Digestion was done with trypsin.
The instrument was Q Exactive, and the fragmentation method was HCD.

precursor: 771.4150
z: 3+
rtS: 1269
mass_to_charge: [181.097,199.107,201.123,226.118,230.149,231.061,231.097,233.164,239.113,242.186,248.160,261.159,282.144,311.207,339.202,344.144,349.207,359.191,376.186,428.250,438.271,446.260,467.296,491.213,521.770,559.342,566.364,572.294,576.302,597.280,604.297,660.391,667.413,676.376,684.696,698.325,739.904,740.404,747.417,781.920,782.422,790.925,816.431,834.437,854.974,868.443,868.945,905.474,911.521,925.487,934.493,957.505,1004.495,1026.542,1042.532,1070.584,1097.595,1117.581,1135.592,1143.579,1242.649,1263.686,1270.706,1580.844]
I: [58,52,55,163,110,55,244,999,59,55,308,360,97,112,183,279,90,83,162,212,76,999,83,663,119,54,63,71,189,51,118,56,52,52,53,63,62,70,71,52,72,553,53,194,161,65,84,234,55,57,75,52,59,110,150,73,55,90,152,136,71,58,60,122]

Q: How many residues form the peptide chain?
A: Its length is 21 residues.

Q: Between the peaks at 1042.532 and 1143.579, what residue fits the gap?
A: Observed difference: 101.047. Matching residue: threonine (T). Residue mass: 101.048.

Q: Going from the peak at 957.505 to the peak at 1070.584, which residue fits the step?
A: The observed gap, 113.079, agrees with the residue mass of leucine or isoleucine (L/I), 113.084.

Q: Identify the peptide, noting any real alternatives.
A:
#1 FIDDIKPGAIVTHAC[Propionamide]TIPTTK: 90%

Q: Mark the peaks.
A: 181.097 [int(PT-H2O)], 199.107 [int(PT)], 201.123 [int(VT)], 226.118 [int(PGA)], 230.149 [y2-H2O], 231.061 [int(DD)], 233.164 [a2], 239.113 [int(TH)], 242.186 [int(IK)], 248.160 [y2], 261.159 [b2], 339.202 [int(PGAI)], 344.144 [int(IDD)], 349.207 [y3], 376.186 [b3], 428.250 [y4-H2O], 438.271 [int(PGAIV)], 446.260 [y4], 491.213 [b4], 521.770 [y9++], 559.342 [y5], 572.294 [y10++], 576.302 [a5], 604.297 [b5], 660.391 [y6], 684.696 [y19+++], 739.904 [b14++], 740.404 [b14++ 13C], 781.920 [y15-H2O++], 782.422 [y15-H2O++ 13C], 790.925 [y15++], 816.431 [y7-H2O], 834.437 [y7], 854.974 [y16++], 905.474 [y8], 911.521 [y17++], 957.505 [b9], 1026.542 [y19++], 1042.532 [y9], 1070.584 [b10], 1143.579 [y10], 1242.649 [y11], 1270.706 [b12], 1580.844 [y15]